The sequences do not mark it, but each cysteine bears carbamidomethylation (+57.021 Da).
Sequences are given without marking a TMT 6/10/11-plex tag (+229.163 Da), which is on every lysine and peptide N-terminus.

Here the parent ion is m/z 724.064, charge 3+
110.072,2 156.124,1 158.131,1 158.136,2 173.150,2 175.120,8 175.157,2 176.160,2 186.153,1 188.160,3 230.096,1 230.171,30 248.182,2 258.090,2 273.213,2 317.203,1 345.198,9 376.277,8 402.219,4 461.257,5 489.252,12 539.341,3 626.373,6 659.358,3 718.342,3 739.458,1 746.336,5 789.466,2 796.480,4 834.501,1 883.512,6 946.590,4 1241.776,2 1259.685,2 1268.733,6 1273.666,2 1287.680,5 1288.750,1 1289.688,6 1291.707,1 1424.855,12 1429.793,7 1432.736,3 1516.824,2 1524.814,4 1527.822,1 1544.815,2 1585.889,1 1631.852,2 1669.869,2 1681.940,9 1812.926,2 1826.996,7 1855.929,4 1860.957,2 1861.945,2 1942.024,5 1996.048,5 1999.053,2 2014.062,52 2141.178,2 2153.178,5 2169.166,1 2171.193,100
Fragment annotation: {"230.17": "intact tag", "317.20": "a1+", "345.20": "b1+", "376.28": "y1+", "402.22": "b2+", "461.26": "a3+", "489.25": "b3+", "539.34": "y2+", "626.37": "y3+", "718.34": "a5+", "739.46": "y4+", "746.34": "b5+", "796.48": "y5+", "883.51": "y6+", "1259.69": "a8+", "1287.68": "b8+", "1424.86": "y9+", "1516.82": "a11+", "1544.82": "b11+", "1631.85": "b12+", "1681.94": "y11+"}
Assignment: DGSPCPSKSGLSYK, 0.99
PTMs: only the fixed ones
Theoretical neutral mass: 2169.1708 Da
Bonds covered: 10 of 13
Protein: Cation-independent mannose-6-phosphate receptor (IGF2R, P11717)
Measured neutral mass: 2169.170 Da
Order taken from the database: P4-C5, P6-K8

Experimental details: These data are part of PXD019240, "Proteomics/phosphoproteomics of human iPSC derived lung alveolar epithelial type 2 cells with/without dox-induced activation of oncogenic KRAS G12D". In terms of species, the sample is from Homo sapiens. The sample: strain: iPSC line with NKX2-1 GFP and SFTPC tdTomato reporters; material: iPSC-derived alveolar epithelial type 2 cells; genotype: doxycycline-inducible KRAS G12D in AAVS1; extract: whole proteome; tmt mix: doxycycline vs vehicle. Peptides were produced with trypsin as the protease. Mass spectrometer: Q Exactive HF-X. The peak lists were processed by MaxQuant, which moves fragments of known charge to their 1+ m/z.